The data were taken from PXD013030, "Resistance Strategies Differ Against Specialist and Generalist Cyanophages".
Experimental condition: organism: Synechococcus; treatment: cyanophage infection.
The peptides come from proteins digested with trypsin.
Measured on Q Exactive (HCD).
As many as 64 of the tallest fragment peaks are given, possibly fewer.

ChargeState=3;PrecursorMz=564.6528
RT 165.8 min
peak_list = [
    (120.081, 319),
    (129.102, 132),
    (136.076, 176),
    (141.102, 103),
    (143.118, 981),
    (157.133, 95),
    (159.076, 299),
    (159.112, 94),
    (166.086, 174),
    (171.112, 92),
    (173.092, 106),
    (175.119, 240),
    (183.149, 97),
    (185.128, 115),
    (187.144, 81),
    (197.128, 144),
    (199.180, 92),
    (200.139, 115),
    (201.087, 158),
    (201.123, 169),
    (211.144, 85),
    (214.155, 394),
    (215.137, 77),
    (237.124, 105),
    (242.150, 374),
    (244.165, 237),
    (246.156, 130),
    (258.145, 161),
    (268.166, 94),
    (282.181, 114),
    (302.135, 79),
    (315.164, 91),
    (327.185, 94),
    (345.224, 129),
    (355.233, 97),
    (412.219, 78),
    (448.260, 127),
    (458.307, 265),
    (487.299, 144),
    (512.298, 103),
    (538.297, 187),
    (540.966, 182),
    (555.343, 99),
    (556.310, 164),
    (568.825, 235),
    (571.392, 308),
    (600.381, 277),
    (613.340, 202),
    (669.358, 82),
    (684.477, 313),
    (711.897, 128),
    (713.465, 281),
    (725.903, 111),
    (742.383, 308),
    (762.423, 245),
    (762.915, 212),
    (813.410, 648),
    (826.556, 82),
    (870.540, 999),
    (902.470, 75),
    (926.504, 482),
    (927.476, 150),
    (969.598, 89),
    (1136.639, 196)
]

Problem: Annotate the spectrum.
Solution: a1 at 143.118, y8 at 926.504, a2 at 214.155, b2 at 242.150, y6 at 742.383, y1 at 175.119, y10^2+ at 568.825, y5 at 613.340, y10 at 1136.639, b5-H2O at 538.297, b5 at 556.310, y13^2+ at 725.903, y4 at 512.298, b3 at 355.233, b1 at 171.112, internal-ISN at 315.164, y12^2+ at 669.358, internal-AET at 302.135, internal-ISNP at 412.219

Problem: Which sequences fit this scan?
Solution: [Carbamidomethyl]-IAISNPLLAETSHLR
How sure: 0.85

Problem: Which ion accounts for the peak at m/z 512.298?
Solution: The peak at m/z 512.298 comes from y4, that is, the last 4 residues (SHLR), charge 1+.